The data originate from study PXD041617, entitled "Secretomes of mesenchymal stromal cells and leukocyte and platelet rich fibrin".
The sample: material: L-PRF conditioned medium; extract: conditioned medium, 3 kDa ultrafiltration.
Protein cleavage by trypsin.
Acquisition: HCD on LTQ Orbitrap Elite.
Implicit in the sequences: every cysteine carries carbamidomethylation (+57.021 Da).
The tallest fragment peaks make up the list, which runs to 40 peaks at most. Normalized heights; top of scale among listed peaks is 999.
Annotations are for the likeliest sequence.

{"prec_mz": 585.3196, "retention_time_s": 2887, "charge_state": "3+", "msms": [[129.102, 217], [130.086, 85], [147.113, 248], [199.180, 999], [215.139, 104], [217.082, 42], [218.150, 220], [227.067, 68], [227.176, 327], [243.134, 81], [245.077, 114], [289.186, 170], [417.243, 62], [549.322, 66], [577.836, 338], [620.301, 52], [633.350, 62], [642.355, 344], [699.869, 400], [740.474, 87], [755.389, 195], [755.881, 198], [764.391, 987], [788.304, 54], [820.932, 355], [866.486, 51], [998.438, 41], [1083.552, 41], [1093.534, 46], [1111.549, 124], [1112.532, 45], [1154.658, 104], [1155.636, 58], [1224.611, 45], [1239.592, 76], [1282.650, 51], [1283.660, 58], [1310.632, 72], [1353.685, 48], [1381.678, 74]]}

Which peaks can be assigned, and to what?
129.102 (y1-18), 130.086 (y1-17), 147.113 (y1), 199.180 (a2), 215.139 (int(LE-28)), 217.082 (int(ED-28)), 218.150 (y2), 227.067 (int(ED-18)), 227.176 (b2), 243.134 (int(LE)), 245.077 (int(ED)), 289.186 (y3), 417.243 (y4), 549.322 (y11(2+)), 577.836 (y12(2+)), 633.350 (y13-18(2+)), 642.355 (y13(2+)), 699.869 (y14(2+)), 740.474 (y7), 755.389 (y15-18(2+)), 755.881 (y15-17(2+)), 764.391 (y15(2+)), 820.932 (y16(2+)), 1093.534 (b11-18), 1111.549 (b11), 1154.658 (y12), 1224.611 (b12)

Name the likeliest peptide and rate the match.
1) LLEDEGGSGRPLLQAAK	99%